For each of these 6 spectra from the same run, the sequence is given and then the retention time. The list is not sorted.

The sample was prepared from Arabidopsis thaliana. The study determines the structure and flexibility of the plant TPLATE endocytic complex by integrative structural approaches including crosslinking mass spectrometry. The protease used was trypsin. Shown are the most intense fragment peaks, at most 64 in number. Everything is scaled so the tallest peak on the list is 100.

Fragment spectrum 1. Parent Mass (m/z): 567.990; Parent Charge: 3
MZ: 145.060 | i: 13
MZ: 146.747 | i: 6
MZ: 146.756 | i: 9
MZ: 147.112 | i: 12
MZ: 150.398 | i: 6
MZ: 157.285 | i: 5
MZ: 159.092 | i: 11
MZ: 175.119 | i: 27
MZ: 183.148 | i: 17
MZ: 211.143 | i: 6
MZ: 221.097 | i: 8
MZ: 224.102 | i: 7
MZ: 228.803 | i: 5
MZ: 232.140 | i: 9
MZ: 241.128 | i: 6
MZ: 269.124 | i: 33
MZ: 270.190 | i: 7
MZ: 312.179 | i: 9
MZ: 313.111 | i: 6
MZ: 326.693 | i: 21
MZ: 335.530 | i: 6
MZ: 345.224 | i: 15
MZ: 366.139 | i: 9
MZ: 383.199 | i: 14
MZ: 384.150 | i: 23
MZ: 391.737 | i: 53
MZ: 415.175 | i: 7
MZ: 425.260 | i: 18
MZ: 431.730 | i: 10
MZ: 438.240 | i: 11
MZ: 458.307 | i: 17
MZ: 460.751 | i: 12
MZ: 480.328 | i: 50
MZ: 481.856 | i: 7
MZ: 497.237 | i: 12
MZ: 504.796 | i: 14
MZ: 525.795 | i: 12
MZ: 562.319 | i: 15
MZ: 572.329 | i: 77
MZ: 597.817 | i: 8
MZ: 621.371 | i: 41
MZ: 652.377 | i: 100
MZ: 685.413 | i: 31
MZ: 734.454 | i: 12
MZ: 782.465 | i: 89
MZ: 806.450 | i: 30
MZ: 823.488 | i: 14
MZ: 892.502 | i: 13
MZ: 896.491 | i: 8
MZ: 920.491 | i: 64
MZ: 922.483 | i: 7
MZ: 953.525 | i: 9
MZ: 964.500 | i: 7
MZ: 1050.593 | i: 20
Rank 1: RLPLD[+57.0215]PGNPLFLHR
Match confidence: 0.85
Alternatives: none found
Identified fragments: 652.377 [b5], 782.465 [y6], 572.329 [y4], 920.491 [b8], 391.737 [y6++], 480.328 [b4], 269.124 [int(PGN)], 685.413 [y5], 806.450 [b7], 175.119 [y1], 326.693 [b5++], 425.260 [y3], 183.148 [int(LP-CO)], 562.319 [precursor-NH3+++], 892.502 [a8], 460.751 [b8++], 525.795 [y9++], 953.525 [y8], 312.179 [y2], 270.190 [b2], 211.143 [int(LP)]
Recorded at 78.3 min

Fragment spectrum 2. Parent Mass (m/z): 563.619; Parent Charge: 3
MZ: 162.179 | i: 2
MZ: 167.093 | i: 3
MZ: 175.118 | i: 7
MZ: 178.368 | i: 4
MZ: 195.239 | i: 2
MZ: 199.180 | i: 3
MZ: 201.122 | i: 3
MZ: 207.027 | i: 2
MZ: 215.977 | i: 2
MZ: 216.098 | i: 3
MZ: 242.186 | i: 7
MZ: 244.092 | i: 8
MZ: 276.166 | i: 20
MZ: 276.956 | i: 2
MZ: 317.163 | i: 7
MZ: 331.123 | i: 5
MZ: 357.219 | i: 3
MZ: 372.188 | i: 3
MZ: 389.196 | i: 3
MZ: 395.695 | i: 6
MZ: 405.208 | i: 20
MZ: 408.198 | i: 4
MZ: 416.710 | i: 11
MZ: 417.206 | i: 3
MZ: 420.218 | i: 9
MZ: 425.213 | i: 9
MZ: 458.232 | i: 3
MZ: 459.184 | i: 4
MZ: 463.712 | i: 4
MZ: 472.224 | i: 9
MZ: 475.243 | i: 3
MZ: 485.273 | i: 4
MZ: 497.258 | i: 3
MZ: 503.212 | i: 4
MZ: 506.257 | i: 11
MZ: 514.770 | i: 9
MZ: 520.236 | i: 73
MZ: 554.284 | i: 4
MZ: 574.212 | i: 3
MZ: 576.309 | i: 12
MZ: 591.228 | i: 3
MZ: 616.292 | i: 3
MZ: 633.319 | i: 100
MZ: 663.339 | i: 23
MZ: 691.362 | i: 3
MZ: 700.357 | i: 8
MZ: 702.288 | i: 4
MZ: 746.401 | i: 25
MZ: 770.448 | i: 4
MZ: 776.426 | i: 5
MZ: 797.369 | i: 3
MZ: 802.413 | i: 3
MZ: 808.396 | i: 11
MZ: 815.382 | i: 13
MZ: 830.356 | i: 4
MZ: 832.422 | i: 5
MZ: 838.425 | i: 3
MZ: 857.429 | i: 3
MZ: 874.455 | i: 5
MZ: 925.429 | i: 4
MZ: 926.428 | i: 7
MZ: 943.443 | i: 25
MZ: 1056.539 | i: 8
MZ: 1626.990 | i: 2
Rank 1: LKDGASQDQILN[+0.9840]ETR
Match confidence: 0.99
Alternatives: none found
Identified fragments: 633.319 [y5], 520.236 [y4], 943.443 [b9], 746.401 [y6], 405.208 [y3], 276.166 [y2], 815.382 [b8], 576.309 [b11-H2O++], 472.224 [b9++], 700.357 [b7], 244.092 [int(QD)], 1056.539 [b10], 317.163 [y5++], 926.428 [b9-NH3], 242.186 [b2], 175.118 [y1], 874.455 [y7], 331.123 [int(SQD)], 463.712 [b9-NH3++], 503.212 [y4-NH3], 408.198 [b8++], 459.184 [int(SQDQ)], 485.273 [b5], 554.284 [b6-H2O], 925.429 [b9-H2O], 216.098 [int(SQ)], 357.219 [b3], 372.188 [int(KDGA)], 616.292 [y5-NH3], 857.429 [y7-NH3], 797.369 [b8-H2O]
Recorded at 22.2 min

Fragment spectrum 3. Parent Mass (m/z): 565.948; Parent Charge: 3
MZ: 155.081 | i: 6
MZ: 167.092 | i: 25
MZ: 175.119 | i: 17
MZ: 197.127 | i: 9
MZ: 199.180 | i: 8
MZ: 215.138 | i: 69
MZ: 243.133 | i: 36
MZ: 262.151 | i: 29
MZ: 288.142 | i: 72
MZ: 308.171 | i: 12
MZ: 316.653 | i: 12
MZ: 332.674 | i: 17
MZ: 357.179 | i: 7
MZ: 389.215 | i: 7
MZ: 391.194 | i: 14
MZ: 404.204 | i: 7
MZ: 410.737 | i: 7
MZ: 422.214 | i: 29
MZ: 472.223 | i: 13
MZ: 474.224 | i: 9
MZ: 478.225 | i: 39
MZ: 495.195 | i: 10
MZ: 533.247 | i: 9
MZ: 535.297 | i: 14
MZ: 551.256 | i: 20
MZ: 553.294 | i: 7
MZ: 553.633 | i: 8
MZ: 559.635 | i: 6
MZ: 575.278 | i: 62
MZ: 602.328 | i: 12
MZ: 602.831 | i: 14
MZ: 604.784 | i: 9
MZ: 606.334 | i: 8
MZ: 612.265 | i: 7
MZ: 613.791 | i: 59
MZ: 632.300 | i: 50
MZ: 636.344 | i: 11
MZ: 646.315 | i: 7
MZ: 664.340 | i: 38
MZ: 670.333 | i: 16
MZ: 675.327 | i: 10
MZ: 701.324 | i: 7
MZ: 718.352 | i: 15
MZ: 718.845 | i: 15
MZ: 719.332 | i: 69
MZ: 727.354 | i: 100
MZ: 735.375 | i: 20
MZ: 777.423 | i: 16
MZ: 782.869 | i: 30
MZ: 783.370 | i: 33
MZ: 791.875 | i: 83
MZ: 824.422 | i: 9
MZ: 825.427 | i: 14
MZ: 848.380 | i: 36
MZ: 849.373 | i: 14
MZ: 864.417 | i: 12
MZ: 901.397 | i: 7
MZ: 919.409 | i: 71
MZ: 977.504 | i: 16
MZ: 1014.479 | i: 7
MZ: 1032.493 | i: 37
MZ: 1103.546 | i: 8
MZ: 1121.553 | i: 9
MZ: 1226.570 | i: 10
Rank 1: LENIH[+57.0215]IAESGPSESR
Match confidence: 0.90
Alternatives: none found
Identified fragments: 727.354 [y13++], 791.875 [y14++], 288.142 [y5++], 919.409 [y9], 719.332 [y7], 215.138 [a2], 575.278 [y5], 613.791 [y11++], 632.300 [y6], 478.225 [y4], 664.340 [b5], 1032.493 [y10], 243.133 [b2], 848.380 [y8], 783.370 [y14-H2O++ 13C], 782.869 [y14-H2O++], 262.151 [y2], 422.214 [int(NIH[+57.0215])], 551.256 [int(ENIH[+57.0215])], 175.119 [y1], 332.674 [b5++], 670.333 [y12++], 977.504 [b8], 777.423 [b6], 718.845 [y13-NH3++], 718.352 [y13-H2O++], 391.194 [y3], 535.297 [int(NIH[+57.0215]I)], 308.171 [int(IH[+57.0215])], 316.653 [y6++], 636.344 [a5], 1226.570 [y11], 1121.553 [b10], 604.784 [y11-H2O++], 1103.546 [b10-H2O], 389.215 [b6++], 357.179 [b3], 701.324 [y7-H2O], 901.397 [y9-H2O], 1014.479 [y10-H2O], 155.081 [int(GP)]
Recorded at 27.4 min

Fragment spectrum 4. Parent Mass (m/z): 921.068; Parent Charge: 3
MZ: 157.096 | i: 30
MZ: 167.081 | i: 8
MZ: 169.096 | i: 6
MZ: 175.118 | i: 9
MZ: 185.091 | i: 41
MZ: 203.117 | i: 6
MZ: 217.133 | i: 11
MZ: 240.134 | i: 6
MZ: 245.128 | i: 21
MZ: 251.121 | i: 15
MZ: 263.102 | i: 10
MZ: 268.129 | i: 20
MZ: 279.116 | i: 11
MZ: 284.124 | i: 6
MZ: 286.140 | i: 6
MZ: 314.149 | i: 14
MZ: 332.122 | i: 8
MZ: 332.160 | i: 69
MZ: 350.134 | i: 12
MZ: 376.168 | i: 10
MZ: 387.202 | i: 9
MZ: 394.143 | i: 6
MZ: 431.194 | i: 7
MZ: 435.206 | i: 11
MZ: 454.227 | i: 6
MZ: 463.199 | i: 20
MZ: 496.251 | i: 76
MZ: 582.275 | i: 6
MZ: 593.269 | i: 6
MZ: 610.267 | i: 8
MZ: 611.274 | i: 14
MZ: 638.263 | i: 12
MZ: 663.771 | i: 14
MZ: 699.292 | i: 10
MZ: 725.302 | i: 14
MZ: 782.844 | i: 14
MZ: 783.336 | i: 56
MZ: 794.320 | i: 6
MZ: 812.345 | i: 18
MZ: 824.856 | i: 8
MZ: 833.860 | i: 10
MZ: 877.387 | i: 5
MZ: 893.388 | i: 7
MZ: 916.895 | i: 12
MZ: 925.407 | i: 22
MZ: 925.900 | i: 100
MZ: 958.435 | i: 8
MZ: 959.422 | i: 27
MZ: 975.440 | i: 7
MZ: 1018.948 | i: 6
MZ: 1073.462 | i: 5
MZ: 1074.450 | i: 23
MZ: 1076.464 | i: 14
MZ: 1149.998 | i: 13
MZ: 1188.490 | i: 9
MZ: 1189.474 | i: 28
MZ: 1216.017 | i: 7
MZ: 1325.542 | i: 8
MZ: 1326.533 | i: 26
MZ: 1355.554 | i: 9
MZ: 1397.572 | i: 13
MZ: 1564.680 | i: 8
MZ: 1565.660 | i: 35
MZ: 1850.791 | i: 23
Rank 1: SPFMFDSVPSTPAAHDDFSNN[+0.9840]SFSR
Match confidence: 0.95
Alternatives: none found
Identified fragments: 925.900 [y17++], 496.251 [y4], 332.160 [b3], 783.336 [y14++], 185.091 [b2], 1565.660 [y14], 157.096 [a2], 1189.474 [y10], 959.422 [y8], 1326.533 [y11], 1074.450 [y9], 1850.791 [y17], 245.128 [y2-NH3], 463.199 [b4], 268.129 [int(PST-H2O)], 812.345 [y7], 251.121 [int(FM-CO)], 663.771 [y11++], 1076.464 [y20++], 314.149 [b3-H2O], 725.302 [b6], 611.274 [y5], 1397.572 [y12], 1149.998 [y21++], 350.134 [int(FDS)], 638.263 [int(PFMFD)], 916.895 [y17-H2O++], 279.116 [int(FM)], 435.206 [a4], 699.292 [y12++], 833.860 [y15++], 376.168 [int(PFM)], 263.102 [int(FD)], 175.118 [y1], 332.122 [int(FDS-H2O)], 824.856 [y15-H2O++], 610.267 [b5], 167.081 [b2-H2O], 893.388 [b8-H2O], 1018.948 [b19++], 394.143 [int(MFD)], 582.275 [a5], 286.140 [int(PST)], 240.134 [int(PAA)], 794.320 [b7-H2O], 454.227 [int(PSTPA)], 169.096 [int(PA)], 593.269 [y5-H2O]
Recorded at 117.0 min

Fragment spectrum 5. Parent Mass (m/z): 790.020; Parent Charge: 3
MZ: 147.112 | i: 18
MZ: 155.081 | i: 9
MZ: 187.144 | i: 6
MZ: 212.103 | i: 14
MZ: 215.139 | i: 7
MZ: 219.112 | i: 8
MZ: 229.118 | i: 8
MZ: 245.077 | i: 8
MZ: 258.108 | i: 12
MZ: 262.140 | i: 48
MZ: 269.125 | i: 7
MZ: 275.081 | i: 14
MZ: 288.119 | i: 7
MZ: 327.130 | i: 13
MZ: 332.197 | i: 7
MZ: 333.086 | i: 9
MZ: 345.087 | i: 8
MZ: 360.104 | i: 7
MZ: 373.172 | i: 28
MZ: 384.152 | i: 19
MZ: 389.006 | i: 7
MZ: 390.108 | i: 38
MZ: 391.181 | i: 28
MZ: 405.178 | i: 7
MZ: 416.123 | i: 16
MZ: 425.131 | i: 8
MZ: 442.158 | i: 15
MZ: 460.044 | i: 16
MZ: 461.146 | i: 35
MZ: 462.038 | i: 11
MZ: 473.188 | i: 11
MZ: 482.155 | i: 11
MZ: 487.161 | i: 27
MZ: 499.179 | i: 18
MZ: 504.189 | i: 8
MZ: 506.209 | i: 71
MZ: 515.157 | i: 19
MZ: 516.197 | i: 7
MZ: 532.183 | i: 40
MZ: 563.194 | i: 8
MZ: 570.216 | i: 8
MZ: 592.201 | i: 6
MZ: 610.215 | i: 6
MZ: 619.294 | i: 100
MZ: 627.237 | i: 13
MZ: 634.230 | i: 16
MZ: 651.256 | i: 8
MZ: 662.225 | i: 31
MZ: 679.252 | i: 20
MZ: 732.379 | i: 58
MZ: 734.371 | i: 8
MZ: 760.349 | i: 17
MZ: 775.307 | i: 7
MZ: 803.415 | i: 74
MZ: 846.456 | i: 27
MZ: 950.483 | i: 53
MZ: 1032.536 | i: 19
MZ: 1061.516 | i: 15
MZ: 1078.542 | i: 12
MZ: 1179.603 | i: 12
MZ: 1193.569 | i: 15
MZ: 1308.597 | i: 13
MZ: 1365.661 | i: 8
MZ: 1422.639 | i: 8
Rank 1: [+57.0215]-GC[+57.0215]DAAFIGPNDDQFAILDEDK
Match confidence: 0.85
Alternatives: none found
Identified fragments: 619.294 [y5], 803.415 [y7], 506.209 [y4], 732.379 [y6], 950.483 [y8], 262.140 [y2], 532.183 [b5], 390.108 [b3], 461.146 [b4], 391.181 [y3], 373.172 [y3-H2O], 679.252 [b6], 384.152 [int(GPND)], 147.112 [y1], 760.349 [y13++], 442.158 [int(PNDD)], 1193.569 [y10], 1061.516 [y9-NH3], 212.103 [int(PN)], 275.081 [b2], 1308.597 [y11], 327.130 [int(PND)], 1078.542 [y9], 258.108 [int(DAA)], 473.188 [int(LDED)], 155.081 [int(GP)], 229.118 [int(LD)], 651.256 [a6], 1422.639 [y12], 504.189 [a5], 570.216 [int(PNDDQ)], 219.112 [int(AF)], 245.077 [int(DE)], 269.125 [int(GPN)], 360.104 [int(DED)], 405.178 [int(DAAF)], 332.197 [int(AFI)]
Recorded at 126.3 min

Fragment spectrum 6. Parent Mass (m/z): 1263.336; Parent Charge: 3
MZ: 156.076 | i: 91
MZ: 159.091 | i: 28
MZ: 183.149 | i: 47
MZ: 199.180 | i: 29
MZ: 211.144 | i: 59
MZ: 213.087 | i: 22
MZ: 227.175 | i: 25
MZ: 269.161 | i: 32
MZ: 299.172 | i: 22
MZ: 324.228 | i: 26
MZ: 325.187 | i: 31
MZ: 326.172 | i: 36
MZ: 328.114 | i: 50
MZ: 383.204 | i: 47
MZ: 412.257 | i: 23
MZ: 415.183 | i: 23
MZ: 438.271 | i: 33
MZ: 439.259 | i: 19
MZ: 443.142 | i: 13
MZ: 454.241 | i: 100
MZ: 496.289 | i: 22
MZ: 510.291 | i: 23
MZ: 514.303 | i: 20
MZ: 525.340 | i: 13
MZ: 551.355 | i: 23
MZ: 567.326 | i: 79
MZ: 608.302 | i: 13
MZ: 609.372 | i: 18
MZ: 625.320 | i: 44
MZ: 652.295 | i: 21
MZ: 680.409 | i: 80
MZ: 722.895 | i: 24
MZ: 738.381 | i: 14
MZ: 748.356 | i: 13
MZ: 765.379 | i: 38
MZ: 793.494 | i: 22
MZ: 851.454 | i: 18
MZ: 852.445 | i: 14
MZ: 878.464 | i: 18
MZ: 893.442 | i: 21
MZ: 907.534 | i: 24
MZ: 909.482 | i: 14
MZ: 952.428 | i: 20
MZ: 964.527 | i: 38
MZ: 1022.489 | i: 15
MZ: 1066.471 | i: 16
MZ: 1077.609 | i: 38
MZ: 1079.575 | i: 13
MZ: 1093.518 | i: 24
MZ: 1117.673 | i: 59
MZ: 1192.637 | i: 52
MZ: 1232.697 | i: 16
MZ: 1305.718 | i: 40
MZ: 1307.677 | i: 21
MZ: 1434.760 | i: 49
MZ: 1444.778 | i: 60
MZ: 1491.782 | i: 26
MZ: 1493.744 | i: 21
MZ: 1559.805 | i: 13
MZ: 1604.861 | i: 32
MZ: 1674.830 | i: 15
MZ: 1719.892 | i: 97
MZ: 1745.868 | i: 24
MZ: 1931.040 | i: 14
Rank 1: LIWTIAEHIDLEGLDPLLADDPDDPLNIIIANIH
Match confidence: 0.99
Alternatives: none found
Identified fragments: 454.241 [y4], 1719.892 [b15], 156.076 [y1], 680.409 [y6], 567.326 [y5], 1444.778 [y13], 1117.673 [y10], 211.144 [int(PL)], 1192.637 [b10], 328.114 [int(DDP)], 1434.760 [b12], 183.149 [int(PL-CO)], 383.204 [y3], 625.320 [int(PLLADD)], 1305.718 [b11], 964.527 [b8], 1077.609 [b9], 326.172 [int(LDP)], 438.271 [int(PLNI)], 1604.861 [b14], 269.161 [y2], 325.187 [int(PLN)], 199.180 [a2], 159.091 [immonium W], 1491.782 [b13], 324.228 [int(PLL)], 227.175 [b2], 722.895 [y13++], 907.534 [y8], 1745.868 [y16], 510.291 [int(PLLAD)], 551.355 [int(PLNII)], 415.183 [int(DLEG)], 412.257 [int(IIAN)], 793.494 [y7], 213.087 [int(DP)], 496.289 [b4-H2O], 299.172 [int(IAN)], 652.295 [int(PDDPLN)], 514.303 [b4], 851.454 [b15-H2O++], 609.372 [b5-H2O], 1232.697 [y11], 1674.830 [y15], 443.142 [int(DDPD)], 1559.805 [y14]
Recorded at 167.1 min